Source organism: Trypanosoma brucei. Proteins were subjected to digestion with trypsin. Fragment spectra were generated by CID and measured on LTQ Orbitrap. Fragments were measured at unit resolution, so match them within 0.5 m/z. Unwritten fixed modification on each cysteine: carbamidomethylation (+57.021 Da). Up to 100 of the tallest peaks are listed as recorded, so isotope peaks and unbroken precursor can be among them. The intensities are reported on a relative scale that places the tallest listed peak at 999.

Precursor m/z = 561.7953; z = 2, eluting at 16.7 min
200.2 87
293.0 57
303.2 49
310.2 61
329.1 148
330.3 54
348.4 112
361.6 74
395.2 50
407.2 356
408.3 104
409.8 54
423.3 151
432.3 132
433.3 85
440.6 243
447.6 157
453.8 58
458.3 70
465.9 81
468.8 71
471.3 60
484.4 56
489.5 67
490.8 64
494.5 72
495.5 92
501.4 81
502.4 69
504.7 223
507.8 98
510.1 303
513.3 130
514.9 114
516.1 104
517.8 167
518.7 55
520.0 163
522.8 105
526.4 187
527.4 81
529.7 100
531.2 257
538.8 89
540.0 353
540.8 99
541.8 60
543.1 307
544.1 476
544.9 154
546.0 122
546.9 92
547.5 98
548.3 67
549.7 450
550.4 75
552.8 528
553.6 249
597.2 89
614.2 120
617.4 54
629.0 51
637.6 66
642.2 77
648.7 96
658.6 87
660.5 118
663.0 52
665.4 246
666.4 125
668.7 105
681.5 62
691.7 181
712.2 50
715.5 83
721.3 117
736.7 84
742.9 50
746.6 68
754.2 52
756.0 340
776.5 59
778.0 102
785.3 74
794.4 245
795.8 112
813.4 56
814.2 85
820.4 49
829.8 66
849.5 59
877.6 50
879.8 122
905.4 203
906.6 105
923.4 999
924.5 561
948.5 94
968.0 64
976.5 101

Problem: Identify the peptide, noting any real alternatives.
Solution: AKEEGNALYK
Certainty: confident, 99%

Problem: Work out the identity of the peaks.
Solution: 200.2 b2; 310.2 y2; 329.1 b3; 407.2 b8(2+); 423.3 y3; 458.3 b4; 526.4 y9(2+); 552.8 prec-H2O(2+); 665.4 y6; 666.4 y6 M+1; 776.5 y7-H2O; 794.4 y7; 813.4 b8; 905.4 y8-H2O; 906.6 y8-H2O M+1; 923.4 y8; 924.5 y8 M+1; 976.5 b9

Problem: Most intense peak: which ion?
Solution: m/z 923.4 corresponds to y8, i.e. the last 8 residues (EEGNALYK), charge 1+.

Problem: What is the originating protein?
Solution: Stress-induced protein sti1, putative (Tb05.26K5.210, Q57ZX0), residues 230 to 239.

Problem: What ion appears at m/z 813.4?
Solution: m/z 813.4 corresponds to b8, i.e. the first 8 residues (AKEEGNAL), charge 1+.

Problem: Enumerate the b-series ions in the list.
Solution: b2, b3, b4, b8 and b9.